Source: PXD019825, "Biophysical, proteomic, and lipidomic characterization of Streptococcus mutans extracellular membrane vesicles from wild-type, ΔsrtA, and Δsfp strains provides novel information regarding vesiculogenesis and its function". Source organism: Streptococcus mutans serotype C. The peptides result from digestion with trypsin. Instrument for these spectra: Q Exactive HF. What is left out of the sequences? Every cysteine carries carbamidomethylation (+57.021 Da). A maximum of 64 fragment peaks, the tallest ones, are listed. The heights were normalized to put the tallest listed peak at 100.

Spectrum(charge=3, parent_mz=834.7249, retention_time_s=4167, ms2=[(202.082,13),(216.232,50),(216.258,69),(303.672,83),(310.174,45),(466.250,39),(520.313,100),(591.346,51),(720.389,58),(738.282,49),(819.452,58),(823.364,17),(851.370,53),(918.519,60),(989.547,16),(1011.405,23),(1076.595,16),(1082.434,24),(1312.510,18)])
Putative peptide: RFDN[Deamidated]GM[Oxidation]ICATENSAVVEAPIYK (95%)
Modifications: deamidation on N4 and oxidation on M6 | Formula: C107H168N28O37S2 | Precursor error: -1.5 ppm | Share of listed intensity explained: 69% | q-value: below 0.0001 | Organism: Streptococcus mutans | Residues whose order the peaks leave open: R1-M6, T10-E11, P19-I20, Y21-K22
Annotated peaks:
m/z 202.082: int NS
m/z 310.174: y2
m/z 520.313: y4
m/z 591.346: y5
m/z 720.389: y6
m/z 738.282: b6
m/z 819.452: y7
m/z 851.370: b7
m/z 918.519: y8
m/z 989.547: y9
m/z 1011.405: b8
m/z 1076.595: y10
m/z 1082.434: b9
m/z 1312.510: b11